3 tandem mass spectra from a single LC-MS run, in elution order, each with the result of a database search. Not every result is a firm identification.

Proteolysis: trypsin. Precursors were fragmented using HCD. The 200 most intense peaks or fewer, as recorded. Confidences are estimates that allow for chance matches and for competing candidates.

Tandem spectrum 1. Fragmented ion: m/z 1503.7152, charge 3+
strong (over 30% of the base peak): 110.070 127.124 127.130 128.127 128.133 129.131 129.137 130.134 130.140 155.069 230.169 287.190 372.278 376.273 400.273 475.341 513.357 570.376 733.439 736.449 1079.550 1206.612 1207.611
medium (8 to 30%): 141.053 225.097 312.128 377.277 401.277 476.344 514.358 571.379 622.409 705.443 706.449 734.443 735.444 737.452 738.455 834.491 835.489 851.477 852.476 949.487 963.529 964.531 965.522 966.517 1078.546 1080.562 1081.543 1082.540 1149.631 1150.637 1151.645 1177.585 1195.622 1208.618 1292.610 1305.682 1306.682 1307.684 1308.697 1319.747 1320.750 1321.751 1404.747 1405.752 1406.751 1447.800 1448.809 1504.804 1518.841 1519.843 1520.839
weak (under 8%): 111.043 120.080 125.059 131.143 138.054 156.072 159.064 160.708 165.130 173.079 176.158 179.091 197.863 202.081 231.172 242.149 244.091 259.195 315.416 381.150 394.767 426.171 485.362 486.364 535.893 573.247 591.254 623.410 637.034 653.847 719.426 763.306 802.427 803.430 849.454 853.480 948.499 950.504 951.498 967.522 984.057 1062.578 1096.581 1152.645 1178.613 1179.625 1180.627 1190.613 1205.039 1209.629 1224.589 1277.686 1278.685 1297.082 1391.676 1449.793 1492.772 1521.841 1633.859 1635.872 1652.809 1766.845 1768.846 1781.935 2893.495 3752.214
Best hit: (tmt)-GILGYTEDQVVSC(cam)DFNSN(deam)SHSSTFDAGAGIALNDNFVK(tmt)
Match confidence: unlikely
Runners-up: (tmt)-GILGYTEDQVVSC(cam)DFNSNSHSSTFDAGAGIALNDNFVK(tmt) via the M+1 peak (unlikely); (tmt)-GILGYTEDQVVSC(cam)DFN(deam)SNSHSSTFDAGAGIALNDNFVK(tmt) (unlikely)
Observed mass: 4508.124 Da
Matched peaks (top candidate): 376.273: y1; 475.341: y2; 622.409: y3; 736.449: y4; 851.477: y5; 965.522: y6; 1149.631: y8; 1319.747: y10; 1447.800: y12; 1518.841: y13; 1633.859: y14; 287.190: b1; 400.273: b2; 513.357: b3; 570.376: b4; 733.439: b5; 834.491: b6; 963.529: b7; 1078.546: b8; 1206.612: b9; 1305.682: b10; 1404.747: b11; 1766.845: b14; 719.426: y4-NH3; 948.499: y6-NH3; 259.195: a1; 372.278: a2; 485.362: a3; 705.443: a5; 1178.613: a9; 1277.686: a10; 202.081: int(NS); 225.097: int(SH); 242.149: int(AGI); 244.091: int(DQ); 312.128: int(SHS); 110.070: imm(H); 120.080: imm(F); 230.169: cleaved tag; 127.124: reporter ion; 127.130: reporter ion; 128.127: reporter ion; 128.133: reporter ion; 129.131: reporter ion; 129.137: reporter ion; 130.134: reporter ion; 130.140: reporter ion; 131.143: reporter ion; 231.172: cleaved tag M+1; 377.277: y1 M+1; 401.277: b2 M+1; 476.344: y2 M+1; 571.379: b4 M+1; 623.410: y3 M+1; 706.449: a5 M+1; 734.443: b5 M+1; 735.444: b5 M+2; 737.452: y4 M+1; 738.455: y4 M+2; 835.489: b6 M+1; 852.476: y5 M+1; 853.480: y5 M+2; 964.531: b7 M+1; 966.517: y6 M+1; 967.522: y6 M+2; 1079.550: b8 M+1; 1080.562: b8 M+2; 1150.637: y8 M+1; 1151.645: y8 M+2; 1152.645: y8 M+3; 1179.625: a9 M+1; 1180.627: a9 M+2; 1207.611: b9 M+1; 1208.618: b9 M+2; 1209.629: b9 M+3; 1278.685: a10 M+1; 1306.682: b10 M+1; 1307.684: b10 M+2; 1308.697: b10 M+3; 1320.750: y10 M+1; 1321.751: y10 M+2; 1405.752: b11 M+1; 1406.751: b11 M+2; 1448.809: y12 M+1; 1519.843: y13 M+1; 1520.839: y13 M+2; 1521.841: y13 M+3

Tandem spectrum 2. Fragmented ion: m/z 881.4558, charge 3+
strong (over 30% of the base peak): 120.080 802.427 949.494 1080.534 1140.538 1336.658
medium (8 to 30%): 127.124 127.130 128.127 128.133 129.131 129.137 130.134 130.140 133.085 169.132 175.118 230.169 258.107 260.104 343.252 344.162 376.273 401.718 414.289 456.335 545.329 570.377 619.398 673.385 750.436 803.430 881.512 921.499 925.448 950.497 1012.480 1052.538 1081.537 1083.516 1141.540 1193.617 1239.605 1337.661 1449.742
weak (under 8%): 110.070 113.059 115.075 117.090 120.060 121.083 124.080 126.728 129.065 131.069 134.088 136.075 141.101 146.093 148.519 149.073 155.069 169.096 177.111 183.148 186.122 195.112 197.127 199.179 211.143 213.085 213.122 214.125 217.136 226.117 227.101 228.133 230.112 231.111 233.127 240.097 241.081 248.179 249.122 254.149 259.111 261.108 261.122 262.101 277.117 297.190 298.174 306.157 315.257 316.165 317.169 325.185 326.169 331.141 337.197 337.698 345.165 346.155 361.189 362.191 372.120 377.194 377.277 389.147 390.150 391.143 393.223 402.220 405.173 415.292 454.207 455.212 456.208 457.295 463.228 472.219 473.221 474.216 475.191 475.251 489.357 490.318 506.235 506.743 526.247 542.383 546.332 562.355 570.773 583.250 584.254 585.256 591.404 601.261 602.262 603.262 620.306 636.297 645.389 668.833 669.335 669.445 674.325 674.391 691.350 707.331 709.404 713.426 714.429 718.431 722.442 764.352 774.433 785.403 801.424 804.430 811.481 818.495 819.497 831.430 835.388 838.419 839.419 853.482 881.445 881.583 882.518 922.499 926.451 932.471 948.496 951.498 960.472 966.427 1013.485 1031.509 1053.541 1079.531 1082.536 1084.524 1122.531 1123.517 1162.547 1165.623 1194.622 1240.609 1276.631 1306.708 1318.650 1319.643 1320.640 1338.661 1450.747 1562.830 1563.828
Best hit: (tmt)-LAMQEFMILPVGAESFRDAMR via the M+1 peak
Match confidence: probable
Observed mass: 2641.346 Da (M+1 peak)
Matched peaks: 175.118: y1; 306.157: y2; 377.194: y3; 506.235: y8++; 343.252: b1; 414.289: b2; 545.329: b3; 673.385: b4; 802.427: b5; 949.494: b6; 1080.534: b7; 1193.617: b8; 1306.708: b9; 475.191: y4-NH3; 838.419: y15-NH3++; 785.403: b5-NH3; 932.471: b6-NH3; 315.257: a1; 645.389: a4; 774.433: a5; 921.499: a6; 1052.538: a7; 1165.623: a8; 228.133: int(VGA); 240.097: int(GAE-H2O); 254.149: int(PVG); 258.107: int(GAE); 325.185: int(PVGA); 331.141: int(AMQ); 389.147: int(MQE); 405.173: int(QEF); 120.080: imm(F); 230.169: cleaved tag; 127.124: reporter ion; 127.130: reporter ion; 128.127: reporter ion; 128.133: reporter ion; 129.131: reporter ion; 129.137: reporter ion; 130.134: reporter ion; 130.140: reporter ion; 121.083: imm(F) M+1; 259.111: int(GAE) M+1; 390.150: int(MQE) M+1; 415.292: b2 M+1; 546.332: b3 M+1; 674.391: b4 M+1; 803.430: b5 M+1; 804.430: b5 M+2; 922.499: a6 M+1; 950.497: b6 M+1; 951.498: b6 M+2; 1053.541: a7 M+1; 1081.537: b7 M+1; 1082.536: b7 M+2; 1194.622: b8 M+1

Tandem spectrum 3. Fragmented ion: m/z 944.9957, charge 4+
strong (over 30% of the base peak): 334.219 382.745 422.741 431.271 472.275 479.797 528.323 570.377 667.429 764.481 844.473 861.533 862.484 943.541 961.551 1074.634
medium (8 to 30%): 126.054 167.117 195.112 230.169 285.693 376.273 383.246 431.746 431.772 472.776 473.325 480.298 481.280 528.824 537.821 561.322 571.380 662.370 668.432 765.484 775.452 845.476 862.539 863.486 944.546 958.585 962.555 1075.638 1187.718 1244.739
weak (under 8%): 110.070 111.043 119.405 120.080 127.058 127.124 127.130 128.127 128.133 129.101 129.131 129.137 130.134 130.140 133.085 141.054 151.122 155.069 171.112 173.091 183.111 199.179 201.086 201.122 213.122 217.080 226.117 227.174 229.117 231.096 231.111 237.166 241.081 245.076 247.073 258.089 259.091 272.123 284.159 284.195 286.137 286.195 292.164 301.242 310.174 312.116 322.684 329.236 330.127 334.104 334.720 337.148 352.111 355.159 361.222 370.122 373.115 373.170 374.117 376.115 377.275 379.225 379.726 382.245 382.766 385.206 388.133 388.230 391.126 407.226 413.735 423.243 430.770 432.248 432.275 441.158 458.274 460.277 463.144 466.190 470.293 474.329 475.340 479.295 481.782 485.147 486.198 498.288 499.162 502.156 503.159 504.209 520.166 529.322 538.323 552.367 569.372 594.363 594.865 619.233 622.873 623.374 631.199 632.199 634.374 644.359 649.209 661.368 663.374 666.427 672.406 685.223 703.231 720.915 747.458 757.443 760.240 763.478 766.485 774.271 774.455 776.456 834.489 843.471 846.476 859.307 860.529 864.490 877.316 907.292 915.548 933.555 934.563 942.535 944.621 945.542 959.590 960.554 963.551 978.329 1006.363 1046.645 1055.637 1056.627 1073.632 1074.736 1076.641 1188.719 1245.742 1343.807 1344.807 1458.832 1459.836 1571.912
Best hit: (tmt)-VMTTLSVLLGVDLGSMDEEEEAATPPPPPPPK(tmt) via the M+1 peak
Match confidence: confident
Observed mass: 3775.954 Da (M+1 peak)
Matched peaks: 376.273: y1; 473.325: y2; 237.166: y2++; 570.377: y3; 285.693: y3++; 667.429: y4; 334.219: y4++; 764.481: y5; 382.745: y5++; 861.533: y6; 431.271: y6++; 958.585: y7; 479.797: y7++; 1055.637: y8; 528.323: y8++; 329.236: b1; 460.277: b2; 561.322: b3; 662.370: b4; 775.452: b5; 862.484: b6; 961.551: b7; 1074.634: b8; 1187.718: b9; 1244.739: b10; 1343.807: b11; 1458.832: b12; 1571.912: b13; 552.367: y3-H2O; 747.458: y5-NH3; 644.359: b4-H2O; 757.443: b5-H2O; 844.473: b6-H2O; 1056.627: b8-H2O; 301.242: a1; 634.374: a4; 834.489: a6; 933.555: a7; 1046.645: a8; 167.117: int(PP-CO); 171.112: int(LG); 173.091: int(AT); 183.111: int(LS-H2O); 195.112: int(PP); 199.179: int(LL-CO); 201.086: int(EA); 201.122: int(LS); 217.080: int(DE-CO); 227.174: int(LL); 229.117: int(DL); 231.096: int(EE-CO); 241.081: int(EE-H2O); 245.076: int(DE); 247.073: int(MD); 259.091: int(EE); 272.123: int(GVD); 284.195: int(LLG); 286.137: int(DLG); 292.164: int(PPP); 312.116: int(EEA-H2O); 330.127: int(EEA); 334.104: int(SMD); 370.122: int(EEE-H2O); 373.170: int(DLGS); 374.117: int(DEE); 376.115: int(MDE); 385.206: int(LGVD); 388.133: int(EEE); 391.126: int(GSMD); 463.144: int(SMDE); 503.159: int(DEEE); 230.169: cleaved tag; 127.124: reporter ion; 127.130: reporter ion; 128.127: reporter ion; 128.133: reporter ion; 129.131: reporter ion; 129.137: reporter ion; 130.134: reporter ion; 130.140: reporter ion; 286.195: y3++ M+1; 334.720: y4++ M+1; 377.275: y1 M+1; 383.246: y5++ M+1; 431.772: y6++ M+1; 432.275: y6++ M+2; 474.329: y2 M+1; 480.298: y7++ M+1; 528.824: y8++ M+1; 529.322: y8++ M+2; 571.380: y3 M+1; 663.374: b4 M+1; 668.432: y4 M+1; 765.484: y5 M+1; 766.485: y5 M+2; 776.456: b5 M+1; 845.476: b6-H2O M+1; 846.476: b6-H2O M+2; 862.539: y6 M+1; 863.486: b6 M+1; 864.490: b6 M+2; 934.563: a7 M+1; 959.590: y7 M+1; 962.555: b7 M+1; 963.551: b7 M+2; 1075.638: b8 M+1; 1076.641: b8 M+2; 1188.719: b9 M+1; 1245.742: b10 M+1; 1344.807: b11 M+1; 1459.836: b12 M+1